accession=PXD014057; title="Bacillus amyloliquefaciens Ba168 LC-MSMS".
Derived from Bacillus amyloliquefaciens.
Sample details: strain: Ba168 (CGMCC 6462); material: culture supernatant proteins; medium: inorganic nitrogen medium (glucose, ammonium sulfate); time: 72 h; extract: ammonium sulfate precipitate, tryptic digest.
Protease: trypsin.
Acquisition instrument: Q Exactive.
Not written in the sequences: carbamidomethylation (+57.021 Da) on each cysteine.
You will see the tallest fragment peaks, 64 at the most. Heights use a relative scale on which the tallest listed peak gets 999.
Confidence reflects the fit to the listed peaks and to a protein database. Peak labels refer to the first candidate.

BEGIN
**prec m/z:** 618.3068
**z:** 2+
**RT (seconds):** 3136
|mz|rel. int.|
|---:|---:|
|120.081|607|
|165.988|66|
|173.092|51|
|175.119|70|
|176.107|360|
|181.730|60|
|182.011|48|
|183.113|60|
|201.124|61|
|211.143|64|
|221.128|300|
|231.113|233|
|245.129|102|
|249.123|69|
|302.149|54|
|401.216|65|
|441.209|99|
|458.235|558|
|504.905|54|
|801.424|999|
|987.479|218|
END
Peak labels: imm. F 120.081 | internal TA 173.092 | y1 175.119 | a2 221.128 | b2-H2O 231.113 | internal PF 245.129 | b2 249.123 | b3-H2O 302.149 | y7²⁺ 401.216 | y4-NH3 441.209 | y4 458.235 | y7 801.424 | y9 987.479
First choice: FTADPFVPGER
How sure: 0.90
Mods: none; Chemical formula: C57H82N14O17; Calculated mass: 1234.5982 Da; Error: +0.7 ppm; Cleavages seen: 4 of 10; Precursor neutral mass: 1234.599 Da